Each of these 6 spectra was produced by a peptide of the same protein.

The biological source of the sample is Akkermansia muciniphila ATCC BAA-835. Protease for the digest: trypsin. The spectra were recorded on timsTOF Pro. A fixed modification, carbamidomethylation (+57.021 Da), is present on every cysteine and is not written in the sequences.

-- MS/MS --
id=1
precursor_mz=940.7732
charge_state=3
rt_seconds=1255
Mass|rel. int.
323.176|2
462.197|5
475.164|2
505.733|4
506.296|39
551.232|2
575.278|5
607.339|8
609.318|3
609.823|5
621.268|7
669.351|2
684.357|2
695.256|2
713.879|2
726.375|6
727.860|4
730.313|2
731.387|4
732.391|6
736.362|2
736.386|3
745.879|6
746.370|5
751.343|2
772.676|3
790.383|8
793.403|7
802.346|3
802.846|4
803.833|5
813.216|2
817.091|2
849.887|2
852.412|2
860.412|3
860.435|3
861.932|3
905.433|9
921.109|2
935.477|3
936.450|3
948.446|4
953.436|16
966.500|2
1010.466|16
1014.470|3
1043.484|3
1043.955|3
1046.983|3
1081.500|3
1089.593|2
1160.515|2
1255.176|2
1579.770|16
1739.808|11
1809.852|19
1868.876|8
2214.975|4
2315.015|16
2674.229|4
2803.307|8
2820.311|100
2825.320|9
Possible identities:
1. SM(+15.99)QVLRPLFEFSGACAGCGETPYVK | 99%
Identified fragments: b4 at 462.197; y9^2+ at 505.733; y4 at 506.296; b5 at 575.278; y5 at 607.339; b10^2+ at 609.318; y11^2+ at 621.268; b12^2+ at 726.375; b6 at 731.387; y6 at 736.386; b13-H2O^2+ at 745.879; b13-NH3^2+ at 746.370; y7 at 793.403; y15^2+ at 802.346; y15^2+ M+1 at 802.846; y8 at 953.436; y9 at 1010.466; b18^2+ at 1014.470; y10 at 1081.500; b14 at 1579.770; b15 at 1739.808; b21 at 2315.015; b24 at 2674.229; p at 2820.311

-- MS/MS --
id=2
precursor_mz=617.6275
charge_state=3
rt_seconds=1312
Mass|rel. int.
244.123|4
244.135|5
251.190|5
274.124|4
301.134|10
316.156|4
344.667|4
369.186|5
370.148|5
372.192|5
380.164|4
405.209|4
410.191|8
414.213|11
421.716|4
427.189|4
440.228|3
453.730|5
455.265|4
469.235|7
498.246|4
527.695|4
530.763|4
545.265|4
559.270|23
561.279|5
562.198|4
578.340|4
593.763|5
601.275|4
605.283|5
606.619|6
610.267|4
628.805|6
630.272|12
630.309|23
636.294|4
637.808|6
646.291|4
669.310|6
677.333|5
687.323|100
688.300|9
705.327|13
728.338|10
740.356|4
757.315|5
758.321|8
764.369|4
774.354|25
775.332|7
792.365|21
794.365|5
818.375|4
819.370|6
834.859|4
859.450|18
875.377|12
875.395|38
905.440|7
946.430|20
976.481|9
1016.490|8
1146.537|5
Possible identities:
1. WNLYQSIAGMGADKPAE | 99%
Identified fragments: b2 at 301.134; y3 at 316.156; b3 at 414.213; y5 at 559.270; y13-H2O^2+ at 628.805; y6 at 630.309; y13^2+ at 637.808; y7-H2O at 669.310; y7 at 687.323; b5-NH3 at 688.300; b5 at 705.327; a6 at 764.369; b6-H2O at 774.354; b6-NH3 at 775.332; b6 at 792.365; y8 at 818.375; y9 at 875.395; b7 at 905.440; y10 at 946.430; b8 at 976.481; b9-NH3 at 1016.490; y12 at 1146.537

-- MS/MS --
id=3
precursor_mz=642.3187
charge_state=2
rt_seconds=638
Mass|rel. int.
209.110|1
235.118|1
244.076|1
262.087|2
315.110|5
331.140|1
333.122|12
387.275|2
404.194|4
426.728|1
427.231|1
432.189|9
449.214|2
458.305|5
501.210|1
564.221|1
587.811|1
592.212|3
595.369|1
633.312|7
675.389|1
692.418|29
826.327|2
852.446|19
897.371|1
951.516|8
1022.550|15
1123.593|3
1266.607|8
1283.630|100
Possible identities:
1. CTAVCPHAVIR | 99%
Identified fragments: internal-PH at 235.118; b2-H2O at 244.076; b2 at 262.087; b3-H2O at 315.110; internal-AVC at 331.140; b3 at 333.122; y3 at 387.275; a4 at 404.194; y7^2+ at 426.728; b4 at 432.189; y4 at 458.305; a5 at 564.221; b5 at 592.212; y5 at 595.369; p-H2O^2+ at 633.312; y6-NH3 at 675.389; y6 at 692.418; b7 at 826.327; y7 at 852.446; b8 at 897.371; y8 at 951.516; y9 at 1022.550; y10 at 1123.593; p at 1283.630

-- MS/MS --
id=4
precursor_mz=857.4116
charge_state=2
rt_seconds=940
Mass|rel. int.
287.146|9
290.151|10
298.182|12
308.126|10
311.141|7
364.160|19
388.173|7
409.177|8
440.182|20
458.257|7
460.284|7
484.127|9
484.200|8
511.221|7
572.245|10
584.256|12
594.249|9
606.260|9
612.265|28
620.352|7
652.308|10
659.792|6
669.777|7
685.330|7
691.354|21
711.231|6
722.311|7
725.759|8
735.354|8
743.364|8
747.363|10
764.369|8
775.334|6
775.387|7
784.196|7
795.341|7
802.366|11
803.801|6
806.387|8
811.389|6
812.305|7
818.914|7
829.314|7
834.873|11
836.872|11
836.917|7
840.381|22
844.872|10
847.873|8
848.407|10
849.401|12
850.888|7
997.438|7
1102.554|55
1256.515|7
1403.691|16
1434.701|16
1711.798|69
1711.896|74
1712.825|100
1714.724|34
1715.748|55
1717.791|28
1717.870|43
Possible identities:
1. FYEATPAIVQNAM(+15.99)DK | 99%
Identified fragments: b2 at 311.141; y3 at 409.177; b3 at 440.182; b4 at 511.221; y5 at 594.249; b5 at 612.265; y6 at 722.311; p-H2O^2+ at 848.407; y10 at 1102.554; y13 at 1403.691; b13-H2O at 1434.701

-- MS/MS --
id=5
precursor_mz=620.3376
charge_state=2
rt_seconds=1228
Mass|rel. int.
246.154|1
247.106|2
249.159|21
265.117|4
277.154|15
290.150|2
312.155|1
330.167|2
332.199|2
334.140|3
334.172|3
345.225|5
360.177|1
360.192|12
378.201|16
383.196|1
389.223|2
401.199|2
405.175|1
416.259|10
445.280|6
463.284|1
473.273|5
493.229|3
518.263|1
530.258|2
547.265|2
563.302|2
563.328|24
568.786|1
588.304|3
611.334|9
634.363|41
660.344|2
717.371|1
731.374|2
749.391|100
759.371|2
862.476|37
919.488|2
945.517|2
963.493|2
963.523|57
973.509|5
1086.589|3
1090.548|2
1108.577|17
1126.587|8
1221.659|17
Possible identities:
1. LYTIDAFAVAR | 99%
Identified fragments: y2 at 246.154; internal-YT-H2O at 247.106; a2 at 249.159; internal-YT at 265.117; b2 at 277.154; internal-AFA at 290.150; internal-TID-H2O at 312.155; internal-TID at 330.167; internal-DAF at 334.140; y3 at 345.225; b3-H2O at 360.192; b3 at 378.201; internal-TIDA at 401.199; internal-DAFA at 405.175; y4 at 416.259; b4-H2O at 473.273; internal-YTID at 493.229; y5 at 563.328; b5-H2O at 588.304; p-H2O^2+ at 611.334; y6 at 634.363; y7-H2O at 731.374; y7 at 749.391; y8 at 862.476; y9-H2O at 945.517; y9 at 963.523; y10-H2O at 1108.577; y10 at 1126.587

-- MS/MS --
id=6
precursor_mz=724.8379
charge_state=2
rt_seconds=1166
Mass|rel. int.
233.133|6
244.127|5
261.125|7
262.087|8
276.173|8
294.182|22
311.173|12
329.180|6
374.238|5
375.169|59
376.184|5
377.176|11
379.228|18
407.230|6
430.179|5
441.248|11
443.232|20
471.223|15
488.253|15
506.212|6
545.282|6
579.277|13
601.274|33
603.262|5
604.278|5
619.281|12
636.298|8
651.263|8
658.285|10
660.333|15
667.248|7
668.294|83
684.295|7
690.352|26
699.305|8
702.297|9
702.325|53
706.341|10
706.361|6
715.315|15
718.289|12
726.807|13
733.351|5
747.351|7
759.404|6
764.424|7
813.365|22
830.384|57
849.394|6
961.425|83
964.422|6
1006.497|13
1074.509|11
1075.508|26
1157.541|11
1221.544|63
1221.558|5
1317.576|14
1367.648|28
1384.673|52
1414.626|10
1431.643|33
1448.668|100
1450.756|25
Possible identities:
1. INM(+15.99)IMQTCFFK | 99%
Identified fragments: internal-M(+15.99)I-CO at 233.133; internal-M(+15.99)I at 261.125; internal-NM(+15.99) at 262.087; y2 at 294.182; b3-CH4SO at 311.173; b3 at 375.169; y3 at 441.248; b4-NH3 at 471.223; b4 at 488.253; internal-NM(+15.99)IM at 506.212; y4 at 601.274; y10-CH4SO^2+ at 636.298; y10^2+ at 668.294; y5 at 702.325; b6 at 747.351; y6-NH3 at 813.365; y6 at 830.384; y7 at 961.425; y8 at 1074.509; y9-CH4SO at 1157.541; y9 at 1221.544; y10-H2O at 1317.576; p at 1448.668

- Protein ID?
  Pyruvate flavodoxin/ferredoxin oxidoreductase domain protein (Amuc_0799, B2UQ98).

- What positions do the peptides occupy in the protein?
  FYEATPAIVQNAMDK (239-253), LYTIDAFAVAR (553-563), INMIMQTCFFK (571-581), CTAVCPHAVIR (708-718), SMQVLRPLFEFSGACAGCGETPYVK (818-842), WNLYQSIAGMGADKPAE (1176-1192).

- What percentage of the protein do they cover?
  Of 1192 residues, they cover 90 (8%).